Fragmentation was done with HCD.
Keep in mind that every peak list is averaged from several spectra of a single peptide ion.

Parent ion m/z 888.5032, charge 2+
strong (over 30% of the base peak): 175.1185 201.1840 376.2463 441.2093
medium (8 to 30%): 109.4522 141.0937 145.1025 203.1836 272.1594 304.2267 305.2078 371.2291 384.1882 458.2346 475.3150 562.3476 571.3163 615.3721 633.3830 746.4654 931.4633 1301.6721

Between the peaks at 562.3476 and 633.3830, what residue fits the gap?
The gap comes to 71.0354. The residue that fits is alanine (A), residue mass 71.0371.

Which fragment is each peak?
175.1185 y1 +R
458.2346 y4 +GPE
571.3163 y5 +L
931.4633 y8 +SC[+57.0215]L
1301.6721 y12
376.2463 b1 +[+304.2054]-A
475.3150 b2 +V
562.3476 b3 +S
633.3830 b4 +A
746.4654 b5 +I
384.1882 y3-NH3
441.2093 y4-NH3
615.3721 b4-H2O
272.1594 internal SAI
371.2291 internal VSAI
305.2078 whole tag

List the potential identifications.
[+304.2054]-AVSAIVSC[+57.0215]LLGPER - very high, 99%

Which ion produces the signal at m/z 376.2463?
Peak at m/z 376.2463, assigned b1: the first residue (A), charge 1+.

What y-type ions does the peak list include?
y1, y4, y5, y8 and y12.